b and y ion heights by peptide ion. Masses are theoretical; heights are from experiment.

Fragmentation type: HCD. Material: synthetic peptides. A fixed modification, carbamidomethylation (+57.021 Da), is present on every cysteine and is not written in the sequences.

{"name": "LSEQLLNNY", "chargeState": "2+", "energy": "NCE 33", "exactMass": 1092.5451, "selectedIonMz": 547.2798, "ions": [[182.081, 100, "y1"], [201.123, 30, "b2"], [296.124, 26, "y2"], [458.225, 49, "b4"], [571.309, 35, "b5"]]}

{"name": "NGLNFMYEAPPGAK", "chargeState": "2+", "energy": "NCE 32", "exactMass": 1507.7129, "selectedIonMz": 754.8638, "ions": [[147.113, 4, "y1"], [172.072, 28, "b2"], [218.150, 2, "y2"], [275.171, 4, "y3"], [285.156, 30, "b3"], [372.224, 16, "y4"], [399.199, 6, "b4"], [469.277, 100, "y5"], [540.314, 25, "y6"], [546.267, 5, "b5"], [669.357, 12, "y7"], [677.308, 1, "b6"], [832.420, 27, "y8"], [963.460, 19, "y9"], [1110.529, 10, "y10"], [1224.572, 13, "y11"]]}

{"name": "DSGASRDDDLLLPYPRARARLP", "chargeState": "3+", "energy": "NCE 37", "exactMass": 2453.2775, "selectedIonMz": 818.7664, "ions": [[116.071, 19, "y1"], [260.088, 19, "b3"], [456.293, 12, "y4"], [468.796, 21, "y8++"], [574.258, 15, "b6"], [598.854, 22, "y10++"], [689.285, 26, "b7"], [711.938, 18, "y12++"], [768.480, 89, "y13++"], [804.312, 55, "b8"], [825.994, 49, "y14++"], [883.507, 33, "y15++"], [919.339, 100, "b9"], [941.021, 19, "y16++"], [1145.507, 39, "b11"]]}

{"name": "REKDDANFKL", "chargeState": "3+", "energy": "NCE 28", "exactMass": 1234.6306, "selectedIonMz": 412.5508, "ions": [[132.102, 100, "y1"], [260.197, 51, "y2"], [265.140, 66, "b4++"], [286.151, 43, "b2"], [322.654, 97, "b5++"], [358.172, 28, "b6++"], [407.265, 26, "y3"], [414.246, 38, "b3"], [415.194, 51, "b7++"], [488.728, 55, "b8++"], [521.308, 36, "y4"], [529.273, 61, "b4"], [552.775, 59, "b9++"], [592.345, 34, "y5"], [644.300, 49, "b5"], [707.372, 15, "y6"], [715.337, 29, "b6"], [822.399, 4, "y7"], [829.380, 92, "b7"], [976.448, 46, "b8"]]}

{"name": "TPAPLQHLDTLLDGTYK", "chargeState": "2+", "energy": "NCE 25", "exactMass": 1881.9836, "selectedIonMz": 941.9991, "ions": [[147.113, 2, "y1"], [199.108, 4, "b2"], [270.145, 5, "b3"], [310.176, 7, "y2"], [367.198, 2, "b4"], [468.245, 17, "y4"], [583.272, 6, "y5"], [608.340, 5, "b6"], [696.356, 5, "y6"], [708.380, 2, "b13++"], [736.891, 2, "b14++"], [745.399, 2, "b7"], [787.415, 4, "b15++"], [807.430, 100, "y14++"], [842.949, 51, "y15++"], [858.483, 4, "b8"], [891.475, 15, "y16++"], [910.488, 8, "y8"], [973.510, 6, "b9"], [1025.515, 8, "y9"], [1138.599, 6, "y10"], [1187.642, 4, "b11"], [1275.658, 17, "y11"], [1300.726, 3, "b12"], [1403.717, 4, "y12"], [1415.753, 14, "b13"], [1573.822, 3, "b15"], [1613.853, 8, "y14"], [1684.891, 6, "y15"]]}

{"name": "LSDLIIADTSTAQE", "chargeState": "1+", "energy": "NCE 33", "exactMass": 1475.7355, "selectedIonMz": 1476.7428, "ions": [[201.123, 6, "b2"], [276.119, 8, "y2"], [316.150, 73, "b3"], [347.156, 4, "y3"], [429.234, 100, "b4"], [448.204, 2, "y4"], [535.236, 2, "y5"], [542.318, 66, "b5"], [655.403, 14, "b6"], [726.440, 8, "b7"], [841.467, 3, "b8"], [942.514, 5, "b9"]]}

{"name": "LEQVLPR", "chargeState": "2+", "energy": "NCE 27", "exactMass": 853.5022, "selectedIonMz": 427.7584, "ions": [[175.119, 4, "y1"], [242.666, 1, "y4++"], [243.134, 30, "b2"], [272.172, 35, "y2"], [306.695, 4, "y5++"], [371.193, 12, "b3"], [385.256, 29, "y3"], [470.261, 3, "b4"], [484.324, 42, "y4"], [583.345, 1, "b5"], [612.383, 100, "y5"], [741.425, 24, "y6"]]}

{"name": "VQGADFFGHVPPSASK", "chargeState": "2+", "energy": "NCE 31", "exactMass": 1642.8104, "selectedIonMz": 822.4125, "ions": [[147.113, 7, "y1"], [228.134, 15, "b2"], [234.145, 9, "y2"], [285.156, 6, "b3"], [489.267, 13, "y5"], [586.320, 100, "y6"], [587.306, 5, "y11++"], [685.388, 10, "y7"], [708.849, 8, "y14++"], [879.468, 12, "y9"], [959.437, 20, "b9"], [1026.537, 9, "y10"], [1058.505, 14, "b10"], [1173.605, 6, "y11"], [1288.632, 8, "y12"], [1416.691, 13, "y14"]]}

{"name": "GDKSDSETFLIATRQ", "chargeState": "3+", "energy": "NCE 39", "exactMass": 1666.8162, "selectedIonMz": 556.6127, "ions": [[147.076, 8, "y1"], [173.056, 1, "b2"], [294.677, 1, "y5++"], [301.151, 3, "b3"], [303.178, 6, "y2"], [388.183, 5, "b4"], [404.225, 29, "y3"], [410.670, 2, "b8++"], [475.262, 100, "y4"], [503.210, 9, "b5"], [588.346, 92, "y5"], [590.242, 6, "b6"], [701.430, 35, "y6"], [719.284, 10, "b7"], [820.332, 11, "b8"], [848.499, 7, "y7"], [967.400, 8, "b9"], [1080.484, 3, "b10"]]}